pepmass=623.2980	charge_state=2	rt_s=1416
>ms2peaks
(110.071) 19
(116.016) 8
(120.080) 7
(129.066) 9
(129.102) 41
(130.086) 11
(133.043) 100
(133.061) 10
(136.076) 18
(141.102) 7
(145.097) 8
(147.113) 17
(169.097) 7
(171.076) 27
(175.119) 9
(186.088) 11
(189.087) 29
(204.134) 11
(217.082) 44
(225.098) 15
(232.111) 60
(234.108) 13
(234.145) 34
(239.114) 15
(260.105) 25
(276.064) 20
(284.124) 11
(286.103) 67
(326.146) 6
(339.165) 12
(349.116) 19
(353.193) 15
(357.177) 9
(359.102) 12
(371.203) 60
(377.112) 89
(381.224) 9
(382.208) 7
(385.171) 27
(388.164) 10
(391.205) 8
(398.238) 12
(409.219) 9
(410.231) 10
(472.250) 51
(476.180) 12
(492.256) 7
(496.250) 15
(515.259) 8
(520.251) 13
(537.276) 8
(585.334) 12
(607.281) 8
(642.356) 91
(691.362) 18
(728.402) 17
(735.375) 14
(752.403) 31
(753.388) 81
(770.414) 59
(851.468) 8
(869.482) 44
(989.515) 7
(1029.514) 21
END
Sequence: TDC[Carbamidomethyl]VQGLTHSK (99%)
Theoretical neutral mass: 1244.5819 Da | Precursor mass error: -0.4 ppm | Cleavages seen: 9 of 10 | Order not shown by the fragments: T1-D2
Peak labels: 110.071 -> immonium H, 129.102 -> y1-H2O, 130.086 -> y1-NH3, 133.043 -> immonium C(cam), 147.113 -> y1, 186.088 -> internal QG, 189.087 -> a2, 217.082 -> b2, 225.098 -> internal HS, 232.111 -> internal C[Carbamidomethyl]V-CO, 234.145 -> y2, 239.114 -> internal TH, 260.105 -> internal C[Carbamidomethyl]V, 276.064 -> internal DC[Carbamidomethyl], 326.146 -> internal THS, 349.116 -> a3, 353.193 -> y3-H2O, 359.102 -> b3-H2O, 371.203 -> y3, 377.112 -> b3, 388.164 -> internal C[Carbamidomethyl]VQ, 398.238 -> internal VQGL, 409.219 -> internal GLTH, 472.250 -> y4, 476.180 -> b4, 515.259 -> y9 2+, 585.334 -> y5, 642.356 -> y6, 752.403 -> y7-H2O, 753.388 -> y7-NH3, 770.414 -> y7, 851.468 -> y8-H2O, 869.482 -> y8, 1029.514 -> y9

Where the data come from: The sample derives from Homo sapiens. Recorded for this sample: clinical group: histologically normal; time: adult; material: retina; extract: basic reversed-phase peptide fractionation; method: basic reversed-phase fractionation, LTQ Orbitrap Elite; fraction: 20. Fragmentation method: HCD.